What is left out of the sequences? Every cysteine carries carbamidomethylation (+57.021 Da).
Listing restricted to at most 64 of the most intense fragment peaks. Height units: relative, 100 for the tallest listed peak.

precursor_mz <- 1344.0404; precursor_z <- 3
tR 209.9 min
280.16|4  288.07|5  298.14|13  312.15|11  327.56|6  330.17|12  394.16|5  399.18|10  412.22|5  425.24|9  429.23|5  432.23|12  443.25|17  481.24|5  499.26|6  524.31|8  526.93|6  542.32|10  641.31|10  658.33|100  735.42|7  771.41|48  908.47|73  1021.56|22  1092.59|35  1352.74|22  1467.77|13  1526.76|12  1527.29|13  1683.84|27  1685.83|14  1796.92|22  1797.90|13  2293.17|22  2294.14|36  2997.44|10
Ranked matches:
- LLVSELNPIPSLNSSATPVSDVITDDFIAIHLPEWAR	good, 90%
Modifications: none; Elemental formula: C183H289N45O57; Theoretical neutral mass: 4029.1099 Da; Mass error: -2.6 ppm; Matched intensity: 69%; Cleavages seen: 11 of 36; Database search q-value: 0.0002; Taxon: Schistosoma mansoni; Neutral mass: 4029.099 Da; Order not fixed by the main ion series: L1-E5, L6-V22, T24-D25, F27-I28, P33-E34, W35-R37
Annotated peaks: [(312.15, "internal-SEL-H2O"), (330.17, "internal-SEL"), (399.18, "internal-PVSD"), (412.22, "internal-PSLN"), (429.23, "internal-LVSE"), (432.23, "y3"), (524.31, "b5-H2O"), (542.32, "b5"), (641.31, "y5-NH3"), (658.33, "y5"), (771.41, "y6"), (908.47, "y7"), (1021.56, "y8"), (1092.59, "y9"), (1352.74, "y11"), (1467.77, "y12"), (1683.84, "y14"), (1796.92, "y15")]

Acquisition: The analysed material came from Schistosoma mansoni. Sample conditions: material: male posterior third (back end); time: adult, 45 days after mouse infection; sex: male. The protein sample was treated with trypsin for digestion.